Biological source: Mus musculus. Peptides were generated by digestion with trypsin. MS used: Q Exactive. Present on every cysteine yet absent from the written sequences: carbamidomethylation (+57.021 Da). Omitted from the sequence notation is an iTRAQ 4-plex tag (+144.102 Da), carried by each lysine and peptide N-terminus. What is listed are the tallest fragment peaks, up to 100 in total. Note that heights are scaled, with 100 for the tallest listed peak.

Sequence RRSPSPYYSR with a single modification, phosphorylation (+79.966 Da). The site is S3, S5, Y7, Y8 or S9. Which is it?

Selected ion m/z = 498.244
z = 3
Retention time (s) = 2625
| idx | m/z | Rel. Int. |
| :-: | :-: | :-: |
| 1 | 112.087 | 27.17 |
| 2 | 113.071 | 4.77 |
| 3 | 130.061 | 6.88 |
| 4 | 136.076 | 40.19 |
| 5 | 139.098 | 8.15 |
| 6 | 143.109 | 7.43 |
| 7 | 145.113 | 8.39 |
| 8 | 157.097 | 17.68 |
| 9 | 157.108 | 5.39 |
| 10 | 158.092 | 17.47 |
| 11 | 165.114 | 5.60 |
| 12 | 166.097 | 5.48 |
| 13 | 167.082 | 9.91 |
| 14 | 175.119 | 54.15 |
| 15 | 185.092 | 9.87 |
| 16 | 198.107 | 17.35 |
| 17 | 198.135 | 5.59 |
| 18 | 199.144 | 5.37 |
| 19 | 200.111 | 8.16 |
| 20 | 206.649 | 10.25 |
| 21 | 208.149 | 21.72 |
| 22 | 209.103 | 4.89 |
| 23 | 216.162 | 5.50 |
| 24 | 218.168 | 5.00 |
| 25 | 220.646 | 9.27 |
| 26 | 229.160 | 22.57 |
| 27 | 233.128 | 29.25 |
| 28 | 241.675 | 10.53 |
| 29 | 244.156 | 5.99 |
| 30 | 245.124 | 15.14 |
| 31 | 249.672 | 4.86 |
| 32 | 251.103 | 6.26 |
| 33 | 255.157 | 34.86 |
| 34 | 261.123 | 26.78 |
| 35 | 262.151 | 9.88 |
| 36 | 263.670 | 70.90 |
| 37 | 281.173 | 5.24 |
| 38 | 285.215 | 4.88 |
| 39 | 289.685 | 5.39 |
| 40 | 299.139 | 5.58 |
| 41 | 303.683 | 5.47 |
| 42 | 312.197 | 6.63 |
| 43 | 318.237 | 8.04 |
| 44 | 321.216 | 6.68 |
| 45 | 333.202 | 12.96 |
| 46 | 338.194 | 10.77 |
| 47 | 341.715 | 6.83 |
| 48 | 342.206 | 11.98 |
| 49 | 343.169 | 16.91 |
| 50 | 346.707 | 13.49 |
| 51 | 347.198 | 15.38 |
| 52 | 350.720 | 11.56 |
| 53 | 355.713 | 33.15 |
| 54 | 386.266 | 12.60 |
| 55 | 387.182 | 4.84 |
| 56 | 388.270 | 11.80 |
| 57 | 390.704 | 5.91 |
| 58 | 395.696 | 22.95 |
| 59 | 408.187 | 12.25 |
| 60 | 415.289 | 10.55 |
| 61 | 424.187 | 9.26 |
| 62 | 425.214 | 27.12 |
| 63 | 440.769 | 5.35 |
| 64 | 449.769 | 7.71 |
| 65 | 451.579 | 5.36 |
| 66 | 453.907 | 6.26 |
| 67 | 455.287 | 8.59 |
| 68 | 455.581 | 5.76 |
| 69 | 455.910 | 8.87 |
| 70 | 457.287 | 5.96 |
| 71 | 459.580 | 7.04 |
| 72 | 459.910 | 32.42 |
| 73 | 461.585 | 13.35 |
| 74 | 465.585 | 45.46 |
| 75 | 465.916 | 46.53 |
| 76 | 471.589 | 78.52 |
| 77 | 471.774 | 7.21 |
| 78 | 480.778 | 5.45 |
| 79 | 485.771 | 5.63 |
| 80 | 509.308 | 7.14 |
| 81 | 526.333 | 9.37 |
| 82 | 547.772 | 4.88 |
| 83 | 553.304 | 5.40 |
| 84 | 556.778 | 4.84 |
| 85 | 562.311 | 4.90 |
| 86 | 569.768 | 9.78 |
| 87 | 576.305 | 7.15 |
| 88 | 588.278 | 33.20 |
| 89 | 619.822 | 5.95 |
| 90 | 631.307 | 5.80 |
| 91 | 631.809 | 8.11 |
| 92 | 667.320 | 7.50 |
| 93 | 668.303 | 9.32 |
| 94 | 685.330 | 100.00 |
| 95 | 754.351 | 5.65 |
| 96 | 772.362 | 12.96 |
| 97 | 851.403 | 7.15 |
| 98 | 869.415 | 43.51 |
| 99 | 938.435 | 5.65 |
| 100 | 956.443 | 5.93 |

Take y6 at 772.362 and y7 at 869.415: this evidence fits S3 and not S5. It is S3, and not Y7, that fits y4 at 588.278, y5 at 685.330 and y7 at 869.415. Ion(s) y4 at 588.278, y5 at 685.330 and y7 at 869.415: match for S3, no match for Y8. Assigned site S3: RRS(+79.97)PSPYYSR.

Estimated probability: 99%
Marked peaks: 112.087 (immonium R-NH3), 136.076 (immonium Y), 157.097 (int PS-CO), 157.108 (y1-H2O), 158.092 (y1-NH3), 167.082 (int PS-H2O), 175.119 (y1), 185.092 (int PS), 220.646 (b2-NH3^2), 229.160 (b2^2), 233.128 (int PY-CO), 245.124 (y2-NH3), 251.103 (int YS), 261.123 (int PY), 262.151 (y2), 263.670 (b3-H3PO4^2), 312.197 (b4-H3PO4^2), 343.169 (y5^2), 355.713 (b5-H3PO4^2), 395.696 (b5-H2O^2), 408.187 (y3-NH3), 424.187 (int PYY), 425.214 (y3), 465.585 (p-H3PO4^3), 465.916 (p-H3PO4^3 13C), 485.771 (b7-H3PO4^2), 526.333 (b3-H3PO4), 547.772 (y9-H3PO4^2), 588.278 (y4), 667.320 (y5-H2O), 668.303 (y5-NH3), 685.330 (y5), 754.351 (y6-H2O), 772.362 (y6), 851.403 (y7-H2O), 869.415 (y7), 938.435 (y8-H3PO4)